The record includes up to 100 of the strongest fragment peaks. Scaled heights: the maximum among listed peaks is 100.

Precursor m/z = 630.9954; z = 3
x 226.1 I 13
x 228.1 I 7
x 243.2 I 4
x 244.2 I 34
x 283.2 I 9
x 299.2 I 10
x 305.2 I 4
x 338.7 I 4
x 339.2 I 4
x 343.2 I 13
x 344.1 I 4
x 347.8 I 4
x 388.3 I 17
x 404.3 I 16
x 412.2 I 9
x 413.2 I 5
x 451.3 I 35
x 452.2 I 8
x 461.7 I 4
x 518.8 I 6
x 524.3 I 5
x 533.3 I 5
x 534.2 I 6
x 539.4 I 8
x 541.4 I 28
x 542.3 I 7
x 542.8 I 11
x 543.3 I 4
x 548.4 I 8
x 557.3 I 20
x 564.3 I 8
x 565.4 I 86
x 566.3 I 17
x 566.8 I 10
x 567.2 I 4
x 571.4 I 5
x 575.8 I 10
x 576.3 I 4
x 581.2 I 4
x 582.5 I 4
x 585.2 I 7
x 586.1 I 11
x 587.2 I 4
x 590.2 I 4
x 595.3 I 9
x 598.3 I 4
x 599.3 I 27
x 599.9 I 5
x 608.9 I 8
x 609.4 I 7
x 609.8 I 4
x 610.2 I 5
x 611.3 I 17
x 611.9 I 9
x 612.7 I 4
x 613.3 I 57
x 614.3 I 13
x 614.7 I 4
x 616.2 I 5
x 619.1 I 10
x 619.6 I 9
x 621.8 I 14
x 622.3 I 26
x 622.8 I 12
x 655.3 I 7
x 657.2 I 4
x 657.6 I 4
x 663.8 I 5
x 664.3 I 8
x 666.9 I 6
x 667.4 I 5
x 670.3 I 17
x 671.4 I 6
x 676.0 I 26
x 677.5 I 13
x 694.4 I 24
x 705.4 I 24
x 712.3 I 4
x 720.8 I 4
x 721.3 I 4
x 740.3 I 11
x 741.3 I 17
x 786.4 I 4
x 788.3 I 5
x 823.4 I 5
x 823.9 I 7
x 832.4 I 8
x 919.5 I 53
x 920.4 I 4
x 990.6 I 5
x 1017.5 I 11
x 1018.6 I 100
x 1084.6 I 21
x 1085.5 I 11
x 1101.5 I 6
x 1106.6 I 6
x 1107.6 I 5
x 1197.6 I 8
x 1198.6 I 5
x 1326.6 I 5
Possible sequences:
1) VQALEEANNDLENK(+304.21) | 0.99
Modified residues: a TMTpro tag on K14; Formula: C73[13C]7H132N20[15N]2O30; Error: -0.6 ppm; Matched intensity: 51%; Species: Homo sapiens; Measured neutral mass: 1889.964 Da; Order not fixed by the main ion series: V1-Q2, N9-D10
Interpreted peaks:
226.1,y1++
228.1,b2
283.2,y2++
299.2,b3
404.3,y4++
412.2,b4
451.3,y1
452.2,y1 isotope
518.8,y6++
524.3,b5-NH3
541.4,b5
542.3,b5 isotope
542.8,b10++
548.4,y2-NH3
565.4,y2
566.3,y2 isotope
575.8,y7++
599.3,b11++
611.3,y8++
664.3,b12++
670.3,b6
671.4,b6 isotope
676.0,y9++
677.5,y3-NH3
694.4,y3
740.3,y10++
741.3,b7
832.4,y12++
1018.6,y6-H2O
1084.6,b10
1085.5,b10 isotope
1197.6,b11
1198.6,b11 isotope
1326.6,b12

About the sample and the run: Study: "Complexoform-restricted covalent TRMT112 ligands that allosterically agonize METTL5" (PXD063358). The sample comes from Homo sapiens. Recorded for this sample: strain: Ramos; material: cells; extract: streptavidin enrichment of probe-labelled proteins (protein-directed ABPP); method: TMT multiplex, MS3, Orbitrap; multiplexed conditions: DMSO or competitors FWG-1A, FWG-1B, FWG-2A, FWG-2B (50 µM, 3 h) followed by alkyne probes FWG-3A, FWG-3B, FWG-4A, FWG-4B (10 µM, 1 h); fraction: 02. The sample was digested using trypsin. Ions fragmented via CID. Fragment tolerance: 0.5 m/z.